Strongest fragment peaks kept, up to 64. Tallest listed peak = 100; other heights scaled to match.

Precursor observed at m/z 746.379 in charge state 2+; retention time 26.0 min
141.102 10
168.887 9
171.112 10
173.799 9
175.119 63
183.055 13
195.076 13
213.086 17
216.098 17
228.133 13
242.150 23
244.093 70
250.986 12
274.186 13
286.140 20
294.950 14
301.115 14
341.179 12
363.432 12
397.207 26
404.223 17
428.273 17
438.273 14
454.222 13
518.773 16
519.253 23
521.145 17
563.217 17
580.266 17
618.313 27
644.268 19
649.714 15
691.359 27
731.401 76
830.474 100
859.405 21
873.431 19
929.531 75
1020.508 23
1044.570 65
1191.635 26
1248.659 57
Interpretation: N(deam)QGFDVVLVDTAGR - likely, 65%; alternatively NQ(deam)GFDVVLVDTAGR - unlikely, 35%
The fragments leave the site open.
Source protein: Signal recognition particle receptor subunit alpha (SRPRA, P08240)
Protein positions: 511-524
Organism: Homo sapiens
Measured neutral mass: 1490.743 Da
Peak annotations for the leading candidate:
  175.12 y1 +R
  404.22 y4 +TAG
  519.25 y5 +D
  618.31 y6 +V
  731.40 y7 +L
  830.47 y8 +V
  929.53 y9 +V
  1044.57 y10 +D
  1191.64 y11 +F
  1248.66 y12 +G
  244.09 b2 +N(deam)Q
  301.12 b3 +G
  644.27 b6-H2O
  216.10 a2

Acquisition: Sample from Homo sapiens. Protein amino groups acetylated, ubiquitin removed by USP2 catalytic core, freed lysine amines chemically tagged; ubiquitinated peptides isolated by COFRADIC fractionation; LC-MS/MS on Q Exactive. The sample: run type: fraction series; strain: Jurkat; material: cell lysate; extract: ubiquitinated peptides (COFRADIC enrichment); method: Q Exactive. The peptides result from digestion with trypsin. Method used for fragmentation: HCD.